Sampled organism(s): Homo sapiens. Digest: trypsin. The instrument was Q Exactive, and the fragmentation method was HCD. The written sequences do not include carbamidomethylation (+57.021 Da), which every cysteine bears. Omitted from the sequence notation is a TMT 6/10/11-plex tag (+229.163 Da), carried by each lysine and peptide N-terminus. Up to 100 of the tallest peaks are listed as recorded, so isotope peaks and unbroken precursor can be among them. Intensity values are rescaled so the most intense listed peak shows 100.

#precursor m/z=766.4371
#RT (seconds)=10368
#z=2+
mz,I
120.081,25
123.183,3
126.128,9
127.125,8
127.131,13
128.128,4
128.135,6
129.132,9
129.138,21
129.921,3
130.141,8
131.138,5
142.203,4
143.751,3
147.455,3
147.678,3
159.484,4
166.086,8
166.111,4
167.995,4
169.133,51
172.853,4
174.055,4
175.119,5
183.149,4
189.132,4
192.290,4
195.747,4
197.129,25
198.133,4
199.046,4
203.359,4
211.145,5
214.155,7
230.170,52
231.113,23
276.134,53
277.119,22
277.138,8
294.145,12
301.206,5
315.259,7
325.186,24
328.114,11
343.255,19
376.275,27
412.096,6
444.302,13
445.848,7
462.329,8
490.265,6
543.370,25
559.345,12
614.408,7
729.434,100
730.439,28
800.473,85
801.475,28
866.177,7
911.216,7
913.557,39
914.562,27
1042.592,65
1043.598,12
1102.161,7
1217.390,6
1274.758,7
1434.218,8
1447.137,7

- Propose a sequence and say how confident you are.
  LTVADALEPVQF
Certainty: highly likely

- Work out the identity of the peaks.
  b(5) (729.434), b(6) (800.473), b(8) (1042.592), y(2)-18 (276.134), whole tag (230.170), internal PV-28 (169.133), b(7) (913.557), b(6) isotope (801.475), b(5) isotope (730.439), b(7) isotope (914.562), b(3) (543.370), F immonium (120.081), internal PV (197.129), internal PVQ (325.186), y(2)-17 (277.119), reporter ion (129.138), b(1) (343.255), reporter ion (127.131), b(2) (444.302), y(2) (294.145), b(8) isotope (1043.598), reporter ion (126.128), reporter ion (129.132), reporter ion (127.125), y(2)-18 isotope (277.138), reporter ion (130.141), y(1) (166.086), a(1) (315.259), b(4) (614.408), reporter ion (128.135), y(4) (490.265), reporter ion (131.138), reporter ion (128.128), internal PV isotope (198.133)

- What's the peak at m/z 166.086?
  The annotation at m/z 166.086 is y(1), which stands for the last residue (F), charge 1+.

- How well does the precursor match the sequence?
  The calculated m/z is 766.4321, so the error is +6.5 ppm.

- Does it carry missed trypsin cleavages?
  There are none.